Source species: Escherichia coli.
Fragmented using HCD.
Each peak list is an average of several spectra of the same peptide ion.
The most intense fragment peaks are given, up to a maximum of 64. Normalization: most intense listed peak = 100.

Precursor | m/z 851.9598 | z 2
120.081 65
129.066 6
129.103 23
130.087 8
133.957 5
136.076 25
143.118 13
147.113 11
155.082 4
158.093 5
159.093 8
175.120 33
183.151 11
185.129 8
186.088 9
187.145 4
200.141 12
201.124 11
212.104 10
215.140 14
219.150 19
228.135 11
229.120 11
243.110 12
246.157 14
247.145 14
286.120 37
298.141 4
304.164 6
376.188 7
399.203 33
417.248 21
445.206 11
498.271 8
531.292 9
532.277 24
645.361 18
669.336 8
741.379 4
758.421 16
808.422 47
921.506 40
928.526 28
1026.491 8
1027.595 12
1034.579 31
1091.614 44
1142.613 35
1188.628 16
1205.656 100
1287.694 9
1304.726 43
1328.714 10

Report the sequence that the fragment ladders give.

The precursor at m/z 851.9598 with charge 2+ has a neutral mass of 1701.905 Da.

Take water plus a proton (19.018) as the start and read the y series from the C-terminus:
y1 175.120: +156.102 = R
y2 304.164: +129.044 = E
y3 417.248: +113.084 = L/I
y4 532.277: +115.029 = D
y5 645.361: +113.084 = L/I
y6 808.422: +163.061 = Y
y7 921.506: +113.084 = L/I
y9 1091.614: +170.108 = a gap consistent with A + V, or G + L/I
y10 1205.656: +114.042 = N
y11 1304.726: +99.070 = V
Subtracting the last y ion from MH+: 398.19 = a gap that this step does not resolve

b-ion series, N-terminus onward, starting at 1.007 (a proton):
b? 286.120: +285.113 = a gap that this step does not resolve
b? 399.203: +113.083 = L/I
b? 498.271: +99.068 = V
b? 669.336: +171.065 = a gap consistent with G + N

Between the cleavages of b 669.336 and y 1091.614, by the precursor mass: 57.03 = G
Between the cleavages of b 669.336 and y 921.506, by the precursor mass: 113.08 = L/I

The steps fix (285.113 Da)LVNGLLYLDLER, where a mass stands for residues that they leave open. Read L as L or I.

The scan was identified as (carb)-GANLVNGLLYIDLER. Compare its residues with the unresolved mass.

285.113 Da is (carb)-GAN, whose residues add up to 285.107.
Peptide mass: 1701.905 Da (calculated).

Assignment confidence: 99%
Fragment matches:
1205.656  y10
808.422  y6
1091.614  y9
1304.726  y11
921.506  y7
286.120  b3
175.120  y1
399.203  b4
136.076  immonium Y
532.277  y4
417.248  y3
645.361  y5
1188.628  y10-NH3
200.141  int(NL-CO)
201.124  int(ID-CO)
228.135  int(NL)
229.120  int(ID)
186.088  int(AN)
1287.694  y11-NH3
498.271  b5
669.336  b7
304.164  y2
158.093  y1-NH3